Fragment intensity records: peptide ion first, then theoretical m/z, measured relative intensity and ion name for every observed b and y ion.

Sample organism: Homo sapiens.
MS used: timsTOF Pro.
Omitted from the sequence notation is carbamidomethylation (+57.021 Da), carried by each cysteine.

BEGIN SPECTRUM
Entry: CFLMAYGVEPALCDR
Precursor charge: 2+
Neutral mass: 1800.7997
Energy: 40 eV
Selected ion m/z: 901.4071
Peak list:
290.146 (I=24) <y2>
308.106 (I=34) <b2>
421.190 (I=36) <b3>
450.177 (I=39) <y3>
552.231 (I=51) <b4>
563.261 (I=52) <y4>
623.268 (I=42) <b5>
634.298 (I=21) <y5>
731.350 (I=100) <y6>
786.331 (I=17) <b6>
843.353 (I=22) <b7>
860.393 (I=30) <y7>
942.421 (I=38) <b8>
959.461 (I=10) <y8>
1016.483 (I=56) <y9>
1071.464 (I=5) <b9>
1179.546 (I=24) <y10>
1239.554 (I=15) <b11>
1250.583 (I=29) <y11>
1381.624 (I=19) <y12>
END SPECTRUM

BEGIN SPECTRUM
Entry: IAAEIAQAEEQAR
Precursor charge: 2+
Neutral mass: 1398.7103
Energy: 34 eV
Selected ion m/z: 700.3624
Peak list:
256.166 (I=38) <b3>
374.215 (I=55) <y3>
385.208 (I=100) <b4>
498.292 (I=28) <b5>
503.257 (I=33) <y4>
569.329 (I=26) <b6>
632.300 (I=85) <y5>
697.388 (I=64) <b7>
703.337 (I=78) <y6>
768.425 (I=7) <b8>
831.396 (I=33) <y7>
902.433 (I=88) <y8>
1015.517 (I=25) <y9>
1144.559 (I=20) <y10>
1215.596 (I=22) <y11>
1225.606 (I=14) <b12>
1286.634 (I=9) <y12>
END SPECTRUM

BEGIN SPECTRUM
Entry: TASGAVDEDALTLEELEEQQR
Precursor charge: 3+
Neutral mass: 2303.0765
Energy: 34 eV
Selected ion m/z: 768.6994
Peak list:
260.124 (I=27) <b3>
303.178 (I=57) <y2>
317.146 (I=39) <b4>
345.164 (I=62) <y5²⁺>
431.236 (I=52) <y3>
487.251 (I=33) <b6>
560.279 (I=100) <y4>
602.278 (I=34) <b7>
689.321 (I=97) <y5>
731.321 (I=70) <b8>
802.405 (I=25) <y6>
846.348 (I=12) <b9>
909.424 (I=51) <y15²⁺>
917.385 (I=40) <b10>
931.448 (I=48) <y7>
958.958 (I=30) <y16²⁺>
1030.469 (I=20) <b11>
1060.491 (I=27) <y8>
1066.503 (I=40) <y19²⁺>
1131.516 (I=28) <b12>
1173.575 (I=24) <y9>
1244.600 (I=28) <b13>
1274.622 (I=22) <y10>
1387.706 (I=44) <y11>
1502.686 (I=9) <b15>
END SPECTRUM

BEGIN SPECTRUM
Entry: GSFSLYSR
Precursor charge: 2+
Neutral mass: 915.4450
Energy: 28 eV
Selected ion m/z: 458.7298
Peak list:
262.151 (I=9) <y2>
379.161 (I=13) <b4>
425.214 (I=40) <y3>
538.298 (I=18) <y4>
625.330 (I=100) <y5>
772.399 (I=21) <y6>
END SPECTRUM

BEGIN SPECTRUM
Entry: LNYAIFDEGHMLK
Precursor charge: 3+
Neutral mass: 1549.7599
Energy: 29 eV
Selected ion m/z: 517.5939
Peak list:
391.198 (I=94) <b3>
391.237 (I=60) <y3>
462.235 (I=54) <b4>
488.731 (I=100) <y8²⁺>
528.296 (I=84) <y4>
545.273 (I=70) <y9²⁺>
585.318 (I=68) <y5>
714.360 (I=39) <y6>
829.387 (I=40) <y7>
976.456 (I=76) <y8>
1089.540 (I=96) <y9>
1160.577 (I=83) <y10>
END SPECTRUM

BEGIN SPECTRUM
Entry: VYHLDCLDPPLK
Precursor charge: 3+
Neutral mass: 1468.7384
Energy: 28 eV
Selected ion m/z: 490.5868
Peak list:
257.145 (I=26) <b4²⁺>
357.250 (I=17) <y3>
400.198 (I=35) <b3>
454.302 (I=100) <y4>
513.282 (I=22) <b4>
569.329 (I=70) <y5>
628.309 (I=20) <b5>
682.413 (I=12) <y6>
788.340 (I=33) <b6>
901.424 (I=23) <b7>
957.471 (I=7) <y8>
1016.451 (I=20) <b8>
END SPECTRUM

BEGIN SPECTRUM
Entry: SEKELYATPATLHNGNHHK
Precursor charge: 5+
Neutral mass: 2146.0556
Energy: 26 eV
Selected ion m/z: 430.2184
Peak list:
345.177 (I=42) <b3>
375.687 (I=83) <b6²⁺>
422.202 (I=89) <y7²⁺>
474.219 (I=72) <b4>
529.268 (I=100) <y9²⁺>
564.786 (I=63) <y10²⁺>
587.304 (I=73) <b5>
613.313 (I=73) <y11²⁺>
699.355 (I=16) <y13²⁺>
706.338 (I=18) <y6>
750.367 (I=31) <b6>
843.397 (I=28) <y7>
956.481 (I=45) <y8>
1128.566 (I=53) <y10>
END SPECTRUM